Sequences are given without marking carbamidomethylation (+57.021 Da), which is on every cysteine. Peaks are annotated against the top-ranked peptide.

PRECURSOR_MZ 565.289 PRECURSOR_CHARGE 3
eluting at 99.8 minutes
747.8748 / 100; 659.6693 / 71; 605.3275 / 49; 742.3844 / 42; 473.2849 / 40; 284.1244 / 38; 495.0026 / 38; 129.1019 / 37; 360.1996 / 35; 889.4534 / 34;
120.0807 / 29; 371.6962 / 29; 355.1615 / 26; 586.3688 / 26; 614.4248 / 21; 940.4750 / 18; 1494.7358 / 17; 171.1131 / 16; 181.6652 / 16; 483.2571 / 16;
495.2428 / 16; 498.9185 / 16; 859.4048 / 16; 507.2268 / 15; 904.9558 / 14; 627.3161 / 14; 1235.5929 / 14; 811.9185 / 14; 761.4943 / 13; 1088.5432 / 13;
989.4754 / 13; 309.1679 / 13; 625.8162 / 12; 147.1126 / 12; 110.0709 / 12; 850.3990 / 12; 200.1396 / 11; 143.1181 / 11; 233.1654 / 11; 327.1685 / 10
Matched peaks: 110.0709 imm(H); 120.0807 imm(F); 129.1019 y(1)-H2O; 147.1126 y(1); 200.1396 b(2); 371.6962 y(8)^2; 498.9185 y(14)^3; 507.2268 int. PFDF; 605.3275 y(7); 625.8162 y(12)^2; 742.3844 y(8); 747.8748 y(14)^2; 811.9185 y(15)^2; 889.4534 y(9); 1494.7358 y(14)
Interpretation: AKPFDFVFHGGSGSLK, probability 90%
Intensity explained: 45%
Bonds covered: 7 of 15
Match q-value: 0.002
Taxon: Mycobacterium tuberculosis
Observed mass: 1692.845 Da
Termini: one end was not made by the enzyme

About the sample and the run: Sample organism: Mycobacterium tuberculosis H37Rv. The study uses induction of the ribosome-stalling toxin VapC4 in Mycobacterium tuberculosis to find newly synthesized proteins and help annotate open reading frames. A vapC4 expression plasmid was induced (or not) with anhydrotetracycline in a parental strain and a vapBC4 deletion strain, and nascent proteins were labelled and enriched. Cultures induced with anhydrotetracycline 36 h, labelled with azidohomoalanine 12 h; newly synthesized proteins captured on alkyne click-chemistry resin, on-column trypsin digestion; label-free LC-MS/MS on Orbitrap Eclipse. Digestion protease: trypsin. Spectrometer: Orbitrap Eclipse.